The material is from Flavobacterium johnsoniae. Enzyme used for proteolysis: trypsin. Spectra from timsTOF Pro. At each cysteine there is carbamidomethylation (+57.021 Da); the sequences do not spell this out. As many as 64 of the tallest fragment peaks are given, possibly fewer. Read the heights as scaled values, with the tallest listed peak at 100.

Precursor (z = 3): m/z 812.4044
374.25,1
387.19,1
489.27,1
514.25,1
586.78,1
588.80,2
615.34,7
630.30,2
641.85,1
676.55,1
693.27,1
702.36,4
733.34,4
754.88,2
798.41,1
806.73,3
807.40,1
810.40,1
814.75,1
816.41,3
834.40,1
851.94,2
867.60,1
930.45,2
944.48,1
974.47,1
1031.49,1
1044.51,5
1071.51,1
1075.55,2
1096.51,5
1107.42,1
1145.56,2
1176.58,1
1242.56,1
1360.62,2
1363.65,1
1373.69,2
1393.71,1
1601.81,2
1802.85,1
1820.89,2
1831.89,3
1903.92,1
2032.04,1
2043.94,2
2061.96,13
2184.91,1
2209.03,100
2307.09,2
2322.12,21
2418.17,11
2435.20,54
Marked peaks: {"615.34": "y5", "702.36": "y6", "816.41": "y7", "930.45": "y8", "1044.51": "y9", "586.78": "y10^2", "630.30": "y11^2", "1360.62": "y12", "1601.81": "y14", "851.94": "y15^2", "1831.89": "y16", "2061.96": "y18", "1031.49": "y18^2", "2209.03": "y19", "2322.12": "y20", "374.25": "b3", "489.27": "b4", "733.34": "b6", "834.40": "b7", "1075.55": "b9", "588.80": "b10^2", "810.40": "b14^2", "1820.89": "b16", "387.19": "y3-H2O", "798.41": "y7-H2O", "1242.56": "y11-NH3", "2043.94": "y18-H2O", "1096.51": "y19-NH3^2", "944.48": "b8-H2O", "1373.69": "b12-H2O", "1802.85": "b16-H2O", "1071.51": "b19-H2O^2", "806.73": "precursor-NH3^3", "2435.20": "precursor"}
Matches:
#1 ILFDDETKITSQNNNSPIEEK, probability 0.99
Modified residues: none; Elemental formula: C104H167N27O40; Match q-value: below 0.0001; Neutral mass: 2434.191 Da; Residues whose order the peaks leave open: K8-I9, P17-K21